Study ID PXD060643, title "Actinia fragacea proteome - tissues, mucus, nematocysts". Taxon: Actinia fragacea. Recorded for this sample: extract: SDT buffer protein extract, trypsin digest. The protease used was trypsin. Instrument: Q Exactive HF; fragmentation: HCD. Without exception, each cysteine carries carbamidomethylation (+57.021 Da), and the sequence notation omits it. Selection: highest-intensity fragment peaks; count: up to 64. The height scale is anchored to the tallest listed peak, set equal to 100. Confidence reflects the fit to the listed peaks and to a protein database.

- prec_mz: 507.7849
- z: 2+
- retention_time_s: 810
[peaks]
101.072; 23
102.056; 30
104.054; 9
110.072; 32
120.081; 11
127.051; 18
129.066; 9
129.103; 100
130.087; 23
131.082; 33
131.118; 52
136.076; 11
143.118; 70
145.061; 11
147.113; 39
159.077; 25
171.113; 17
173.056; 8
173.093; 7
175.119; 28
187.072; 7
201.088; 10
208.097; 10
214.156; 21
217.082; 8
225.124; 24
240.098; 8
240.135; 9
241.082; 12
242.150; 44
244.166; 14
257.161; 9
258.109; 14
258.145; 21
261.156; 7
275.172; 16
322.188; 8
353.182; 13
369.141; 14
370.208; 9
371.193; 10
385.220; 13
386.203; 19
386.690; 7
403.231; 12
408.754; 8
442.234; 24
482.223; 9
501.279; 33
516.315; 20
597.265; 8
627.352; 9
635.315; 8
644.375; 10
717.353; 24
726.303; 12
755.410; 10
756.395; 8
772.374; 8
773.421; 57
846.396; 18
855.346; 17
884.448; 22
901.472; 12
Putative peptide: LQEQLQQK [confident, 99%]
Mods: none | Chemical formula: C43H75N13O15 | Mass error: +4.6 ppm | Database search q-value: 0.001 | Protein: GRIP1-associated protein 1-like (LOC116301429, A0A6P8IHP4) | Observed mass: 1013.555 Da | Termini: one end was not made by the enzyme
Fragment matches: 129.103 y1-H2O, 773.421 y6, 242.150 b2, 147.113 y1, 102.056 imm. E, 225.124 b2-NH3, 442.234 y7-H2O++, 101.072 imm. Q, 130.087 y1-NH3, 884.448 y7-NH3, 214.156 a2, 258.145 y2-NH3, 516.315 y4, 386.203 y3-NH3, 275.172 y2, 353.182 b3-H2O, 385.220 y3-H2O, 901.472 y7, 403.231 y3, 755.410 y6-H2O, 644.375 y5, 371.193 b3, 627.352 y5-NH3, 482.223 b4-NH3, 257.161 y2-H2O, 370.208 int QLQ, 756.395 y6-NH3